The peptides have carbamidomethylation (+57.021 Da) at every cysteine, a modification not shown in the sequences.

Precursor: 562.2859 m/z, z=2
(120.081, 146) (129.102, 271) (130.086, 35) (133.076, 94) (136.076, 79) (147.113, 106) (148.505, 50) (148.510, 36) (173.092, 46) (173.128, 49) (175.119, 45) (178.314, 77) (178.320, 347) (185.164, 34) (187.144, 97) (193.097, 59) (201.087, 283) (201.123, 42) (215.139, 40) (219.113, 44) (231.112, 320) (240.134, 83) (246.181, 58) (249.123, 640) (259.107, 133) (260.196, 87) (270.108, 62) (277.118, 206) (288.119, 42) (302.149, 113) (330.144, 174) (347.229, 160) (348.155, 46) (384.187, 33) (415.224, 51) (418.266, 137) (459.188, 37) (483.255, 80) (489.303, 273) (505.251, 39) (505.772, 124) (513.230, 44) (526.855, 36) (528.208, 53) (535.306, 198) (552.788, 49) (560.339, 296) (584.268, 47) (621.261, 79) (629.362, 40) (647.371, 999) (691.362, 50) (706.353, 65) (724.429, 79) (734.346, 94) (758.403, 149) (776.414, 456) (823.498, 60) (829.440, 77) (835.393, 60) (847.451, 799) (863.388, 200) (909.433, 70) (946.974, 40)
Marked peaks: 120.08 (Imm-F) | 129.10 (y1-H2O) | 130.09 (y1-NH3) | 147.11 (y1) | 173.09 (internal AT) | 173.13 (internal TV-CO) | 201.09 (internal AE) | 201.12 (internal TV) | 219.11 (internal FA) | 246.18 (y2) | 249.12 (a2) | 259.11 (b2-H2O) | 270.11 (internal AES-H2O) | 277.12 (b2) | 288.12 (internal AES) | 330.14 (b3-H2O) | 347.23 (y3) | 348.16 (b3) | 415.22 (y9-H2O 2+) | 418.27 (y4) | 459.19 (b4-H2O) | 489.30 (y5) | 560.34 (y6) | 629.36 (y7-H2O) | 647.37 (y7) | 758.40 (y8-H2O) | 776.41 (y8) | 829.44 (y9-H2O) | 847.45 (y9)
Matches:
1. EFAESAAATVK 0.99
Modifications: none; Chemical formula: C49H78N12O18; Calculated mass: 1122.5557 Da; Mass error: +1.4 ppm; Matched intensity: 66%; Bond coverage: 9 of 10

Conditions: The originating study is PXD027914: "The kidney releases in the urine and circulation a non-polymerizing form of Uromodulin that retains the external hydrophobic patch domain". Protease for the digest: trypsin. Fragmentation was carried out by HCD.